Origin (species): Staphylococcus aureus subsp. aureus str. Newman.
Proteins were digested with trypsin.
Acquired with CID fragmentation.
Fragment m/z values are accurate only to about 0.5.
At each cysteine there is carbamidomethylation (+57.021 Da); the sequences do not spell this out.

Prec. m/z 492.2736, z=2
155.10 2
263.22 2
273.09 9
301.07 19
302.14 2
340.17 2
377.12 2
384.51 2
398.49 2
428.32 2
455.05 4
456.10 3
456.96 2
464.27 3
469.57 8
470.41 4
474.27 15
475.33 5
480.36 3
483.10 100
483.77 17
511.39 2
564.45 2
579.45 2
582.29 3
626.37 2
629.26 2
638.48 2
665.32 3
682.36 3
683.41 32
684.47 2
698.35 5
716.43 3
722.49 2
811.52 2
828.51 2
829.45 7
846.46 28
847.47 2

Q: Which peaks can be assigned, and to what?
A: 155.10 y1, 273.09 a2, 301.07 b2, 564.45 y5-H2O, 582.29 y5, 629.26 b5, 665.32 y6-H2O, 683.41 y6, 684.47 y6 isotope, 698.35 b6-H2O, 716.43 b6, 811.52 b7-H2O, 828.51 y7-H2O, 846.46 y7, 847.47 y7 isotope

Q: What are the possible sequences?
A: HYTVQSLK(+8) (almost certain, 99%)

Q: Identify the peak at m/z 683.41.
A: Assignment for m/z 683.41: y6, i.e. the last 6 residues (TVQSLK), charge 1+.

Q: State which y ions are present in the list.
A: y1, y5, y6 and y7.